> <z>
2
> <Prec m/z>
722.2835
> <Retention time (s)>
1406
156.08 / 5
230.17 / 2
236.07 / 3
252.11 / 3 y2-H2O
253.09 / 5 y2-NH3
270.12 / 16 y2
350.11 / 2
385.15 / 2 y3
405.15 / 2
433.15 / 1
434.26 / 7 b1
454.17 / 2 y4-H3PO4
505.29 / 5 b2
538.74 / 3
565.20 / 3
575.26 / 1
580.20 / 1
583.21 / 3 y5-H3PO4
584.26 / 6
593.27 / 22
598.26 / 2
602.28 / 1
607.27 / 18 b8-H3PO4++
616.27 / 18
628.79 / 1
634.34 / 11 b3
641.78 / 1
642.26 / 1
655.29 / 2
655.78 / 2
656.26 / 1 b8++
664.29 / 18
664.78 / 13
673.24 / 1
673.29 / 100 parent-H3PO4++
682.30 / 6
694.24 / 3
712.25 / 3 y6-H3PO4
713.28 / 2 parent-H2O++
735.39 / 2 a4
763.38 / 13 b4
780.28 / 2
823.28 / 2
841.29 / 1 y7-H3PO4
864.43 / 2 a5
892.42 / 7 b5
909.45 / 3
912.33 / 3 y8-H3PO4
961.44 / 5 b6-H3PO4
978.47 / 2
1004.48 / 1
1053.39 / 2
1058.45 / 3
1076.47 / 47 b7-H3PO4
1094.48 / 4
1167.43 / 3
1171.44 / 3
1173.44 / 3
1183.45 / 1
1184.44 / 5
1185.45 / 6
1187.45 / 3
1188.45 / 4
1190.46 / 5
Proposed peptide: [TMTpro]-EAEEES[Phospho]DHN [99%]
Elemental formula: C48[13C]7H84N13[15N]2O28P
Backbone bonds with an ion: 8 of 8
Precursor neutral mass: 1442.552 Da

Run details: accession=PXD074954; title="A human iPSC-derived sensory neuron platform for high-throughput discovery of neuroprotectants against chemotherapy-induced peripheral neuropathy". Sampled organism(s): Homo sapiens. Conditions of this sample: run type: fraction series; extract: Fe-NTA phosphopeptide enrichment; fraction: 6. Cleaved with trypsin. Fragmentation was carried out by HCD, with Orbitrap Ascend as the instrument.